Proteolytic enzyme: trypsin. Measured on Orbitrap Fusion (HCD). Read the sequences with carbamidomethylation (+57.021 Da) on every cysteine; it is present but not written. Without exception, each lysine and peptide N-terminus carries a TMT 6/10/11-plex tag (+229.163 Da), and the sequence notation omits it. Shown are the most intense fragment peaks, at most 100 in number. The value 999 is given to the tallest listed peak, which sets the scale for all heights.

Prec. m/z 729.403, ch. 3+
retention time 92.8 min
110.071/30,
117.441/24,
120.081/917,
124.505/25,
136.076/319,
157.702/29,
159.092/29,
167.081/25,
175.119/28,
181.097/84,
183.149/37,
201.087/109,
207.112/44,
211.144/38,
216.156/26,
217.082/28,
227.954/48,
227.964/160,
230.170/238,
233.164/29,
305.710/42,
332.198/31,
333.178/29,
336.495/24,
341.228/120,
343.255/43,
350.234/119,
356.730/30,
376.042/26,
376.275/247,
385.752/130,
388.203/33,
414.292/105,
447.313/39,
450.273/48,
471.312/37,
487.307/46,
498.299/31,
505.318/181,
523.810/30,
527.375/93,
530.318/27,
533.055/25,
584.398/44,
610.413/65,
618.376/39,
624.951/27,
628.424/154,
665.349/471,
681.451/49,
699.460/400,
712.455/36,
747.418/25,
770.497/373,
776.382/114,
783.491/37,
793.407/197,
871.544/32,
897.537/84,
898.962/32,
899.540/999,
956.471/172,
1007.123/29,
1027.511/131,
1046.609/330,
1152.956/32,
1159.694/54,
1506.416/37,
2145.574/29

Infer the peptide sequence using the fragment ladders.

Precursor (3+) at m/z 729.403: neutral mass 2185.187 Da.

y ladder from the C-terminus, baseline water + proton = 19.018:
y1 376.275: +357.257 = K(+229.16)
y2 505.318: +129.043 = E
y3 665.349: +160.031 = C(+57.02)
y4 793.407: +128.058 = Q
y5 956.471: +163.064 = Y
y6 1027.511: +71.040 = A
Between the last y ion and the whole peptide (MH+): 1158.68 = residues left unassigned

Start at 1.007 (a proton) and follow the b series from the N-terminus:
b1 343.255: +342.248 = L/I with the terminal +229.16
b2 414.292: +71.037 = A
b3 527.375: +113.083 = L/I
b4 628.424: +101.049 = T
b5 699.460: +71.036 = A
b6 770.497: +71.037 = A
b7 899.540: +129.043 = E
b8 1046.609: +147.069 = F
b9 1159.694: +113.085 = L/I

Matched peptide: LALTAAEFLAYQCEK. Calculated mass: 2185.186 Da. Telling L from I takes more than these masses.

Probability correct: 0.99
Peaks accounted for: imm F (120.081); imm Y (136.076); int(AE) (201.087); cleaved tag (230.170); int(FLA) (332.198); y3++ (333.178); b1 (343.255); y1 (376.275); y4-H2O++ (388.203); b2 (414.292); y2-H2O (487.307); y2 (505.318); b3 (527.375); b4-H2O (610.413); b4 (628.424); y3 (665.349); b5-H2O (681.451); b5 (699.460); b6 (770.497); y4-NH3 (776.382); y4 (793.407); a7 (871.544); b7 (899.540); y5 (956.471); y6 (1027.511); b8 (1046.609); b9 (1159.694)